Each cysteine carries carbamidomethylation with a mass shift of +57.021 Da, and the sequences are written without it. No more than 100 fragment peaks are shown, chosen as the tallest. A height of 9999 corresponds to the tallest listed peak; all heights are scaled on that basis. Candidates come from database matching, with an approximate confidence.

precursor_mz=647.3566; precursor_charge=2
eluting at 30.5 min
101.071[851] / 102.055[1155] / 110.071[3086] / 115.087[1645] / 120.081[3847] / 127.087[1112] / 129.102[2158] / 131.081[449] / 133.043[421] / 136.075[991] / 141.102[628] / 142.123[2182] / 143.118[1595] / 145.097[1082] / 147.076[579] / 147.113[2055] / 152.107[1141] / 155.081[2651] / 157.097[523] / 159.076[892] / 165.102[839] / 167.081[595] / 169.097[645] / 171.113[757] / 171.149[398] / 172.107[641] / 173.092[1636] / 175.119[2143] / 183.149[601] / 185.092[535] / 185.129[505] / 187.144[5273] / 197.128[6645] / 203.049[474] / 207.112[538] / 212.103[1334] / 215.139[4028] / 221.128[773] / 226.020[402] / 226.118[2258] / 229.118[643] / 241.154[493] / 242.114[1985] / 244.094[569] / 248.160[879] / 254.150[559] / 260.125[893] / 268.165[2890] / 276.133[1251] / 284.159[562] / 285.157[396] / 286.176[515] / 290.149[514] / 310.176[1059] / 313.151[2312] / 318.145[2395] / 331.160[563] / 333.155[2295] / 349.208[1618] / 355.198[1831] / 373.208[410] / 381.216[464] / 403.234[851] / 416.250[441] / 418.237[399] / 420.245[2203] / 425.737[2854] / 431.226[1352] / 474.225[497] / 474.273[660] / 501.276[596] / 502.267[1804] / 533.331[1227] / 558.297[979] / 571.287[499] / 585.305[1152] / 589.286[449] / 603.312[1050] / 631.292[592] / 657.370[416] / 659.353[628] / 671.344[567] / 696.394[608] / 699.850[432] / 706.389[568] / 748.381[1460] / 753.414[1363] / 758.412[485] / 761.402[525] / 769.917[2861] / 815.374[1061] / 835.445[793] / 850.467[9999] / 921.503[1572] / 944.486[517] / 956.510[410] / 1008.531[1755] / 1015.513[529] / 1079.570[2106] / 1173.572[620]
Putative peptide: LTASAPGYLATTK (firm)
Chemical formula: C58H96N14O19
Precursor mass error: +0.8 ppm
Cleavages seen: 11 of 12
Protein match: Carboxypeptidase E (CPE, A0A8C0QED8)
Location: 421-433
Order not fixed by the main ion series: L1-T2
Fragment ions:
m/z 147.113: y1+
m/z 248.160: y2+
m/z 349.208: y3+
m/z 420.245: y4+
m/z 533.331: y5+
m/z 696.394: y6+
m/z 753.414: y7+
m/z 850.467: y8+
m/z 425.737: y8++
m/z 921.503: y9+
m/z 1008.531: y10+
m/z 1079.570: y11+
m/z 215.139: b2+
m/z 286.176: b3+
m/z 373.208: b4+
m/z 129.102: y1-H2O+
m/z 197.128: b2-H2O+
m/z 268.165: b3-H2O+
m/z 355.198: b4-H2O+
m/z 187.144: a2+
m/z 226.118: internal APG
m/z 242.114: internal TAS-H2O
m/z 260.125: internal TAS
m/z 313.151: internal SAPG
m/z 318.145: internal PGY
m/z 331.160: internal TASA
m/z 431.226: internal PGYL
m/z 502.267: internal PGYLA
m/z 603.312: internal PGYLAT
m/z 136.075: immonium Y

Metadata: The sample was prepared from Canis lupus familiaris. Experimental condition: strain: adipose-derived mesenchymal stem cells; material: secretome (conditioned culture medium); health: healthy donor; medium: serum-free DMEM low glucose, 48 h; extract: TCA/deoxycholate protein precipitation, trypsin digest. enzyme=trypsin. Instrument of acquisition: Q Exactive Plus.